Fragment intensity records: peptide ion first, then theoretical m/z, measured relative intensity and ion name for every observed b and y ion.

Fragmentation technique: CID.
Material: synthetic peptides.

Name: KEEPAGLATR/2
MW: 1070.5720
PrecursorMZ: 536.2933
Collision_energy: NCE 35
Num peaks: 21
175.119 3 y1
258.145 6 b2
259.158 2 y5²⁺
276.167 3 y2
343.203 9 y7²⁺
347.204 10 y3
387.187 18 b3
407.725 1 y8²⁺
460.288 2 y4
472.246 2 y9²⁺
484.240 2 b4
517.309 10 y5
555.277 2 b5
588.346 5 y6
612.299 2 b6
685.399 100 y7
725.383 4 b7
796.420 6 b8
814.442 60 y8
897.468 4 b9
943.484 64 y9

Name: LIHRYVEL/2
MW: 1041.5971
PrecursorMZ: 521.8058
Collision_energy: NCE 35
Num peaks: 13
227.175 5 b2
261.145 4 y2
342.203 3 b5²⁺
364.234 7 b3
391.737 14 b6²⁺
408.722 97 y6²⁺
456.259 100 b7²⁺
465.264 55 y7²⁺
679.377 11 y5
683.399 4 b5
782.467 29 b6
816.436 29 y6
911.510 7 b7

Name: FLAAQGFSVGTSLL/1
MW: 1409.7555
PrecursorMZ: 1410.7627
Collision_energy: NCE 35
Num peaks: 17
490.287 2 y5
531.293 7 b5
588.314 5 b6
589.356 7 y6
676.388 14 y7
735.382 21 b7
822.414 18 b8
823.456 11 y8
880.477 21 y9
921.483 64 b9
978.504 12 b10
1008.536 27 y10
1079.573 62 y11
1150.610 20 y12
1166.584 39 b12
1263.694 4 y13
1279.668 100 b13

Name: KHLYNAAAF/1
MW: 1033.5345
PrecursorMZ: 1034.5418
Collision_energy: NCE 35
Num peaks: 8
379.198 3 y4
542.309 7 b4
656.304 8 y6
727.389 21 b6
769.388 3 y7
798.426 52 b7
869.463 100 b8
906.447 41 y8